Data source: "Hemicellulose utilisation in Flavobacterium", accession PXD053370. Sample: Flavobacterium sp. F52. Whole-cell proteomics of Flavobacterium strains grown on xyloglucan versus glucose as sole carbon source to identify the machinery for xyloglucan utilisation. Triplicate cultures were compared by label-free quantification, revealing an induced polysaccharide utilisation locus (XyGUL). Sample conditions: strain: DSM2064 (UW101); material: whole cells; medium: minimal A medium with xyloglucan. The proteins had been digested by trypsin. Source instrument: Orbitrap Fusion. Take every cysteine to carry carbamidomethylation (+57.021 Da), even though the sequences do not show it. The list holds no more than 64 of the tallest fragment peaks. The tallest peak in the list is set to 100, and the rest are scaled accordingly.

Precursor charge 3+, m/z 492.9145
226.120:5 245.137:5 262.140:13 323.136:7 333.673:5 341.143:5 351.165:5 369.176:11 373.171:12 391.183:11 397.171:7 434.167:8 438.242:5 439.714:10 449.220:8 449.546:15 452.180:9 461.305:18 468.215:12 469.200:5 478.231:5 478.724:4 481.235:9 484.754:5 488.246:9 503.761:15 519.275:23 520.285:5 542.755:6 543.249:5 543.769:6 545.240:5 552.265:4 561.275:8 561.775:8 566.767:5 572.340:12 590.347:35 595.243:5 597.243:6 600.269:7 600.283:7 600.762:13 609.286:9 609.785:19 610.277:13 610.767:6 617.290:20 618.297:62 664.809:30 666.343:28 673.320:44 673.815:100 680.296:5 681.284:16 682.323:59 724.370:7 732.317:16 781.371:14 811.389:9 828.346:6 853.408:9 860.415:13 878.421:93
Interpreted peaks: y2 +DK 262.140; y3 +E 391.183; y4 +K 519.275; y5 +F 666.343; y5++ 333.673; y6 +D 781.371; y7 +P 878.421; y7++ 439.714; y8++ +K 503.761; y9++ +D 561.275; y10++ +N 618.297; y11++ +Q 682.323; b7 811.389; y3-H2O 373.171; y7-H2O 860.415; y9-H2O++ 552.265; y10-H2O++ 609.286; y10-NH3++ 609.785; y11-H2O++ 673.320; y11-NH3++ 673.815; internal-KPDF 488.246; internal-PDFKE 617.290; internal-PDFKED 732.317; y9++ 13C 561.775
Sequence: IQNDKPDFKEDK
Probability: 0.99
PTMs: none
Calculated mass: 1475.7256 Da
Share of listed intensity explained: 63%
Measured neutral mass: 1475.722 Da